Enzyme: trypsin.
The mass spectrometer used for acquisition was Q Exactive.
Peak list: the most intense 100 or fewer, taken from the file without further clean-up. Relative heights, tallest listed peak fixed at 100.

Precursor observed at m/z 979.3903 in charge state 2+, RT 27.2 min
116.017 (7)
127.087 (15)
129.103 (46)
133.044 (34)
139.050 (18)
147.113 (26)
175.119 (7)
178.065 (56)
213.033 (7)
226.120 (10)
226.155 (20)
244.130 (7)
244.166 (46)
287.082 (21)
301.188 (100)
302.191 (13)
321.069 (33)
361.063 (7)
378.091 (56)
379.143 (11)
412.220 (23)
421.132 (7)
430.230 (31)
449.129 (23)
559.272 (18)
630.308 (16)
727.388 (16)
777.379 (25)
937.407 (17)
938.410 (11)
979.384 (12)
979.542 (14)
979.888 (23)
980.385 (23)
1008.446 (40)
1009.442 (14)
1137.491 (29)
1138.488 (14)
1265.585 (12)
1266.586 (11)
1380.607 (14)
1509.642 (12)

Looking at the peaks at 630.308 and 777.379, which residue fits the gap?
Difference 147.071, in line with phenylalanine (F) (residue mass 147.068).

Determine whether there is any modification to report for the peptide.
Yes. Modification entry: carbamidomethylation on C1, carbamidomethylation on C2 and carbamidomethylation on C10.

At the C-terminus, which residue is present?
K, that is, lysine.

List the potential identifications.
C[+57.0215]C[+57.0215]GAEDKEAC[+57.0215]FAEEGPK (confidence 99%)

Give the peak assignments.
{"129.103": "y1-H2O+", "133.044": "a1+", "147.113": "y1+", "226.155": "y2-H2O+", "244.130": "int. DK", "244.166": "y2+", "301.188": "y3+", "302.191": "y3+ 13C", "321.069": "b2+", "378.091": "b3+", "379.143": "int. AC[+57.0215]F", "412.220": "y4-H2O+", "421.132": "a4+", "430.230": "y4+", "449.129": "b4+", "559.272": "y5+", "630.308": "y6+", "777.379": "y7+", "937.407": "y8+", "938.410": "y8+ 13C", "1008.446": "y9+", "1009.442": "y9+ 13C", "1137.491": "y10+", "1138.488": "y10+ 13C", "1265.585": "y11+", "1266.586": "y11+ 13C", "1380.607": "y12+", "1509.642": "y13+"}

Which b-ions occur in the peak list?
b2, b3 and b4.

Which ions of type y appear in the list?
y1, y2, y3, y4, y5, y6, y7, y8, y9, y10, y11, y12 and y13.

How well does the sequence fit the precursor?
Calc. m/z 979.3899, error +0.4 ppm.